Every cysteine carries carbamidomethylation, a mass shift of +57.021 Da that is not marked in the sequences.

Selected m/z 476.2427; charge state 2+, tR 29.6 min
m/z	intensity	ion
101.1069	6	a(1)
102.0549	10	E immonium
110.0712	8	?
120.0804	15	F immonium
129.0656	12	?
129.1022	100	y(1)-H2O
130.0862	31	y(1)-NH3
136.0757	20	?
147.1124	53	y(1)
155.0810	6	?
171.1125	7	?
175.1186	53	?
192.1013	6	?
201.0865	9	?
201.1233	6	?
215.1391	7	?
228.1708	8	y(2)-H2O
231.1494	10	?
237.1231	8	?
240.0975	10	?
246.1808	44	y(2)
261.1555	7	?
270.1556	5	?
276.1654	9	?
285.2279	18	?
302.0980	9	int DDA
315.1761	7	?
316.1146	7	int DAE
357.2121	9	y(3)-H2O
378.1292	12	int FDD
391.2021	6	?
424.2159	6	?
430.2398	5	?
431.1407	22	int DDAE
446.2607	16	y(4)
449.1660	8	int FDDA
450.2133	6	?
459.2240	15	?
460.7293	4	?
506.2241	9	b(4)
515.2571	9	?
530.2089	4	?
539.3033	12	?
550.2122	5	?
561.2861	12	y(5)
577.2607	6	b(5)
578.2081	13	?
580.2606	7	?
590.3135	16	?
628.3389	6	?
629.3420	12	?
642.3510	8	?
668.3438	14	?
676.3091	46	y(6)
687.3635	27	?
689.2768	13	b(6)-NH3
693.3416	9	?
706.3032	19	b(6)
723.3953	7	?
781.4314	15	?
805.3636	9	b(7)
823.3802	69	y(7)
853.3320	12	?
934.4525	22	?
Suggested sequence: KFDDAEVK (99%)
Modified residues: none
Calculated mass: 950.4709 Da
Precursor mass error: -0.1 ppm
Bonds covered: 7 of 7
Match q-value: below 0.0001
Precursor neutral mass: 950.471 Da
Residues the ladder does not order: none

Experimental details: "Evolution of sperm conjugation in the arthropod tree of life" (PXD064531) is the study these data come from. Experimental condition: organism: Cuerna striata; material: spermatostyles (pooled from several males); extract: SDS-PAGE gel slice, in-gel tryptic digest; fraction: gel slice 2. Proteolytic enzyme: trypsin. For these measurements the instrument was Orbitrap Fusion Lumos.